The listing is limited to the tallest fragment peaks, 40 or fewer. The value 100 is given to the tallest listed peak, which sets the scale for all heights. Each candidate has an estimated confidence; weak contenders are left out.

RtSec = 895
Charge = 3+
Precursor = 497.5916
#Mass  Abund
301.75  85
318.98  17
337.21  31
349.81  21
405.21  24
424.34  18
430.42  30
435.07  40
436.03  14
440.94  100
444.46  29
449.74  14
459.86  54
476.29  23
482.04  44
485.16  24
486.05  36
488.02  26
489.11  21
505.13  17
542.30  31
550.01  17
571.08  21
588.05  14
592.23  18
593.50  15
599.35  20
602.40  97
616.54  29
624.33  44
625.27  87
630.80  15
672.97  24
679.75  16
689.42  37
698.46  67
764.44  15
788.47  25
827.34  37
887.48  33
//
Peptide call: LGHSVVAEGVEHEK 0.99
Modifications: none | Chemical formula: C64H103N19O22 | Theoretical neutral mass: 1489.7525 Da | Precursor mass error: +0.3 ppm | Bond coverage: 7 of 13 | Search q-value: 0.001 | Measured neutral mass: 1489.753 Da | Residues the ladder does not order: G2-H3, S4-V6, G9-V10, E11-E13
Identified fragments: 349.81: y6^2+, 440.94: y12^3+ or y8-H2O^2+, 449.74: y8^2+, 476.29: b5-H2O, 542.30: y4, 592.23: y11^2+, 593.50: b6, 599.35: b12-H2O^2+, 672.97: b13^2+, 689.42: y13^2+, 698.46: y6, 827.34: y7

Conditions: Species listed for the study: Acetobacterium wieringae and Anaerotignum neopropionicum DSM 3847. Sample conditions: strain: Acetobacterium wieringae strain JM + Anaerotignum neopropionicum DSM 3847; material: cell pellet; treatment: carbon monoxide with 20 mM acetate; medium: basal medium with 1 mM formate, 0.1 g/L yeast extract, 20 mM acetate, CO/N2/CO2 (50:30:20) headspace; time: day 15; extract: SDS lysate, in-gel trypsin digest; fraction: gel slice 1. Proteolysis: trypsin. MS instrument: LTQ Orbitrap | fragmentation: CID. MS2 resolution: low (0.5 m/z tolerance).